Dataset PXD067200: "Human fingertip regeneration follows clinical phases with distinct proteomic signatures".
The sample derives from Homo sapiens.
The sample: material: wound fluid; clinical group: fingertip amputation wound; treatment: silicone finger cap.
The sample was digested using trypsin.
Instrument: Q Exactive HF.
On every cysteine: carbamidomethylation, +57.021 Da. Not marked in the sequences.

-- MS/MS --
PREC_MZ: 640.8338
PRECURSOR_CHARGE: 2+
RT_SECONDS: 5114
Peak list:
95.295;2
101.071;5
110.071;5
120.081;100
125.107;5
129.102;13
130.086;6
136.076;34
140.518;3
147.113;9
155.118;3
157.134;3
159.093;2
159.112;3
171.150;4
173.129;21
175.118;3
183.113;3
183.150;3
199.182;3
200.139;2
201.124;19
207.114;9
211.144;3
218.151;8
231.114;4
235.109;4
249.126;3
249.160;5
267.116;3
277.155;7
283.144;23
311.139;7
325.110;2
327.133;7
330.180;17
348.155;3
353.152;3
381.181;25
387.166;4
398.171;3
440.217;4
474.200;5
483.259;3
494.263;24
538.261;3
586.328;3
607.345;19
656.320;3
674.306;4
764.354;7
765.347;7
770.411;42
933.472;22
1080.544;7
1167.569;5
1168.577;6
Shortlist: {"LSFYYLIM(+31.99)AK": 0.90}
Modified residues: dioxidation on M8
Elemental formula: C62H93N11O16S
Calculated monoisotopic mass: 1279.6522 Da
Error: +0.6 ppm
Cleavages seen: 9 of 9
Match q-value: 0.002
Protein: Alpha-2-macroglobulin (A2M, P01023)
Protein positions: 493-502
Observed mass: 1279.653 Da
Order taken from the database: none
Matched peaks: {"y1": 147.113, "y2": 218.151, "y3": 381.181, "y4": 494.263, "y5": 607.345, "y6": 770.411, "y7": 933.472, "y8": 1080.544, "y9": 1167.569, "b2": 201.124, "b5": 674.306, "y1-H2O": 129.102, "y1-NH3": 130.086, "y2-H2O": 200.139, "b2-H2O": 183.113, "b3-H2O": 330.180, "b5-H2O": 656.320, "a2": 173.129, "int. SF-CO": 207.114, "int. SF": 235.109, "int. YL-CO": 249.160, "int. YL": 277.155, "int. FY-CO": 283.144, "int. FY": 311.139, "int. YY": 327.133, "int. SFY": 398.171, "int. YYL": 440.217, "int. FYY": 474.200, "imm. F": 120.081, "imm. Y": 136.076, "y9 iso1": 1168.577}